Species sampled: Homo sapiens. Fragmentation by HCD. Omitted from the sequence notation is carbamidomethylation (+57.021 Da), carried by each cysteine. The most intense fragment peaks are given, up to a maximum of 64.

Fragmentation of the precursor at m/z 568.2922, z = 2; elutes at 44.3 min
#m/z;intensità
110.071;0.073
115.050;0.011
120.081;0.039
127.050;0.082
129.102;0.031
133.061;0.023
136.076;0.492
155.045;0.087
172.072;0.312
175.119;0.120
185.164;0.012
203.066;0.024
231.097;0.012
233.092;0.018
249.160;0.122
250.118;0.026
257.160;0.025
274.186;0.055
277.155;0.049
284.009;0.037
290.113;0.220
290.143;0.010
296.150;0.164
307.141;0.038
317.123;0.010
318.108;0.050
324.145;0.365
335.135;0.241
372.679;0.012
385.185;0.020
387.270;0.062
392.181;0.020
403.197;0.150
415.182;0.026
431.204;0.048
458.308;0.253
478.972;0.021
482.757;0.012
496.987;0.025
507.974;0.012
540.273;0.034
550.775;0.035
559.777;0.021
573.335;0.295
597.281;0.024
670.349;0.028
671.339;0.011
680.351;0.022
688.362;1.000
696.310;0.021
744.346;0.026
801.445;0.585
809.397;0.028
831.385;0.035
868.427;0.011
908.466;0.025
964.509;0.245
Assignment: GNYLDDALVR, 0.99
Formula: C49H78N14O17 | Theoretical neutral mass: 1134.5669 Da | Share of listed intensity explained: 71% | Protein: Annexin A4 (ANXA4, P09525)
Peak identities:
m/z 175.119: y1
m/z 274.186: y2
m/z 387.270: y3
m/z 458.308: y4
m/z 573.335: y5
m/z 688.362: y6
m/z 801.445: y7
m/z 964.509: y8
m/z 482.757: y8²⁺
m/z 172.072: b2
m/z 335.135: b3
m/z 257.160: y2-NH3
m/z 670.349: y6-H2O
m/z 671.339: y6-NH3
m/z 155.045: b2-NH3
m/z 317.123: b3-H2O
m/z 318.108: b3-NH3
m/z 307.141: a3
m/z 559.777: parent-NH3²⁺
m/z 249.160: int YL-CO
m/z 277.155: int YL
m/z 392.181: int YLD
m/z 415.182: int LDDA
m/z 136.076: immonium Y